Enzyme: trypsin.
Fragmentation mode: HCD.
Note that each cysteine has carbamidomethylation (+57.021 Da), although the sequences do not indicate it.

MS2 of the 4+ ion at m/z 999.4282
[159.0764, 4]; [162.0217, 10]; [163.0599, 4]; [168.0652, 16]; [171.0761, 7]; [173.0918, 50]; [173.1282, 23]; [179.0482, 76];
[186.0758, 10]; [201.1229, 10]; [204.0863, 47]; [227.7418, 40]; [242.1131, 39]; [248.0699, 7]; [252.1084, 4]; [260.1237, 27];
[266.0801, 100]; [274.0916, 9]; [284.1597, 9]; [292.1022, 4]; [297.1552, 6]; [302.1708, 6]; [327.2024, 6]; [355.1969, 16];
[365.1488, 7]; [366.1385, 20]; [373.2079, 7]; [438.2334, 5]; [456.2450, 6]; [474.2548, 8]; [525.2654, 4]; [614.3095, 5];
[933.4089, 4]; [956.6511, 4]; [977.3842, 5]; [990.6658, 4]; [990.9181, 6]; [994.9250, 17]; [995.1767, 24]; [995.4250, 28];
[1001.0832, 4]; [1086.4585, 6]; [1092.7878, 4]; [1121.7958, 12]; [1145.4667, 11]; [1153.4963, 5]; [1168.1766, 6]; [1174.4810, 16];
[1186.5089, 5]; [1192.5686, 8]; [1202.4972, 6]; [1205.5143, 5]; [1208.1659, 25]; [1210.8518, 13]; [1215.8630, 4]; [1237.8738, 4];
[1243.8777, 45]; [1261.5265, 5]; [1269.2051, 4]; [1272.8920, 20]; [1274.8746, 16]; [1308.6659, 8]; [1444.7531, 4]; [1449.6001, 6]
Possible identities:
* TASLTSASSVDGSRPQPCTHSDSSEGMGQVNHTMEVSC (90%)
Chemical formula: C156H252N50O65S4
Share of listed intensity explained: 70%
Bonds covered: 13 of 37
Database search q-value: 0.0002
Residues whose order the peaks leave open: T1-A2, S9-E25, G26-M27, G28-V30, N31-E35
Peak identities:
266.08 y2
179.05 y1
173.09 b2
1243.88 b36+++
242.11 b3-H2O
995.43 prec-NH3++++ M+1
260.12 b3
1208.17 y34+++
995.18 prec-NH3++++
173.13 internal SL-CO
1272.89 b37+++
994.93 prec-H2O++++
1274.87 y36+++
1174.48 y33+++
355.20 b4-H2O
1210.85 b35+++
1121.80 y31+++
1145.47 y32+++
201.12 internal SL
284.16 internal SLT-H2O
474.25 b5
365.15 y3
373.21 b4
248.07 y2-H2O
456.25 b5-H2O
1449.60 y13
302.17 internal SLT
1261.53 y11
614.31 b7-H2O
977.38 y8
252.11 internal NH
1092.79 y30+++
159.08 internal AS